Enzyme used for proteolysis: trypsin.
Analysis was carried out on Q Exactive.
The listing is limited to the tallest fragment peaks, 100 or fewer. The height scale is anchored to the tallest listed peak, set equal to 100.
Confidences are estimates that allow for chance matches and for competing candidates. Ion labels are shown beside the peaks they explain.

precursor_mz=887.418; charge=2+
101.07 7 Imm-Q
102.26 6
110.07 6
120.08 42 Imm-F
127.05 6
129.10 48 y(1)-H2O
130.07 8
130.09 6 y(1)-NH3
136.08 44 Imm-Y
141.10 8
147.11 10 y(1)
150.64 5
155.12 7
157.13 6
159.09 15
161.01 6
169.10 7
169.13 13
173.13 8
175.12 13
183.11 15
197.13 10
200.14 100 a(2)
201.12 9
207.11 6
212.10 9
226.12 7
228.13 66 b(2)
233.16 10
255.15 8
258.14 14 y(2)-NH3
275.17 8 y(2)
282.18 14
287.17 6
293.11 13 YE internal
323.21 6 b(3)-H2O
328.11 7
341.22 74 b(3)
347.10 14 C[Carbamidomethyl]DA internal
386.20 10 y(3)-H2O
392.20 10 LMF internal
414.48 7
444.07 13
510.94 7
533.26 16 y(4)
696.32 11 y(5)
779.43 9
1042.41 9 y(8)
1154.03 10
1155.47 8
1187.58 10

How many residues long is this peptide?
14 residues in total.

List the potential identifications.
1. NLLMFLC[Carbamidomethyl]DAYEEQK - confident, 99%

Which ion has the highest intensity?
The peak at m/z 200.14 is the ion a(2), which here means the first 2 residues (NL), charge 1+, minus CO.

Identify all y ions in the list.
y1, y2, y4, y5 and y8.

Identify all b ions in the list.
b2 and b3.